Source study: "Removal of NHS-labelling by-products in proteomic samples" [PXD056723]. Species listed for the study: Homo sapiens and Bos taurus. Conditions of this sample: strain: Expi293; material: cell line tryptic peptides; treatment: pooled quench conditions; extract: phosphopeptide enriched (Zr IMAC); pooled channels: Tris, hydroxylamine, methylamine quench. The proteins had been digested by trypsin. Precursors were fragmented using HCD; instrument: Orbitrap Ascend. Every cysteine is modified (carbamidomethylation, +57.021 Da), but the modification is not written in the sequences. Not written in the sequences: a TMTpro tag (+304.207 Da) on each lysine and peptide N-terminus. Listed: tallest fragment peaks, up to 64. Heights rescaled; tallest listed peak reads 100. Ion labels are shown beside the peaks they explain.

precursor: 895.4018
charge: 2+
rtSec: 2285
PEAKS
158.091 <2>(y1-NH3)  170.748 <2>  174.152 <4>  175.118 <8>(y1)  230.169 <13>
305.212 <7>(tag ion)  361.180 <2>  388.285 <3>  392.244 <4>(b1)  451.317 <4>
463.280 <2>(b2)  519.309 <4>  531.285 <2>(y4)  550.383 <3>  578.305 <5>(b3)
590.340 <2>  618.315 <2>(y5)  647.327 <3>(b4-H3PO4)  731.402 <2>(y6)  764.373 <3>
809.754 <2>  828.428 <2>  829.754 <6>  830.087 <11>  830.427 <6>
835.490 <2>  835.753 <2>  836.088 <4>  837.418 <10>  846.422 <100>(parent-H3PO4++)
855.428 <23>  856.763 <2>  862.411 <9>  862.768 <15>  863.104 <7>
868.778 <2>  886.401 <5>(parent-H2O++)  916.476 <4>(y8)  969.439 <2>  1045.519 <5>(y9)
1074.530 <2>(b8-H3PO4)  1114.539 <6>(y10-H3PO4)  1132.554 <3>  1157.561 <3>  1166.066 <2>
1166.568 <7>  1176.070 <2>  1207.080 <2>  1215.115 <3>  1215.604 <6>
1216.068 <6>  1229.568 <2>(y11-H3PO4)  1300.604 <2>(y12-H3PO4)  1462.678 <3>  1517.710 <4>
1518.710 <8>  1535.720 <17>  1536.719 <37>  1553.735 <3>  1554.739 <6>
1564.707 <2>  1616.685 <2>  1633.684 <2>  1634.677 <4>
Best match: SADS[Phospho]ENALSVQER
Assignment confidence: probable
Modified residues: phosphorylation on S4
Formula: C63[13C]7H118N19[15N]2O31P
Theoretical neutral mass: 1788.8216 Da
Precursor error: -18.2 ppm
Share of listed intensity explained: 38%
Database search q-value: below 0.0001
Precursor neutral mass: 1788.789 Da
Residues the ladder does not order: N6-A7, V10-E12